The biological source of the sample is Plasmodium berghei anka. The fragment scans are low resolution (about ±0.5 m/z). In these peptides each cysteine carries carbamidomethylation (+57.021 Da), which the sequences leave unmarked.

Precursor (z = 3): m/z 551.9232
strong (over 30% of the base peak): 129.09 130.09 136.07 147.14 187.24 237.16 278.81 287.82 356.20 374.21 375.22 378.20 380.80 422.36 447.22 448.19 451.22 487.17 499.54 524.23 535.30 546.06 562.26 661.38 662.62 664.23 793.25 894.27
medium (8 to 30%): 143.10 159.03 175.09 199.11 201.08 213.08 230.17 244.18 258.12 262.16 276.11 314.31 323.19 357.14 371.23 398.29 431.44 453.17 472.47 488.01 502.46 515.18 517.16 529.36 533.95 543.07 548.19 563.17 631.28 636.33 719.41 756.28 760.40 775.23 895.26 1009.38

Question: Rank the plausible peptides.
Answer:
* HVHISADTEECVEK (0.99)

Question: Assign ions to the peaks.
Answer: y1-H2O = 129.09; y1 = 147.14; b2 = 237.16; b4++ = 244.18; y2-H2O = 258.12; y2 = 276.11; b5++ or b8+++ = 287.82; b6++ = 323.19; b3-H2O = 356.20; b3-H2O M+1 = 357.14; b3 = 374.21; y3 = 375.22; b7++ = 380.80; b8-H2O++ = 422.36; b8++ = 431.44; b4 = 487.17; y4 = 535.30; p-H2O+++ = 546.06; b11-H2O++ = 631.28; y5 = 664.23; b7 = 760.40; y6 = 793.25; y7 = 894.27; y7 M+1 = 895.26; y8 = 1009.38

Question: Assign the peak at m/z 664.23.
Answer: The signal at m/z 664.23 corresponds to y5, namely the last 5 residues (ECVEK), charge 1+.

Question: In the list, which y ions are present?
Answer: y1, y2, y3, y4, y5, y6, y7 and y8.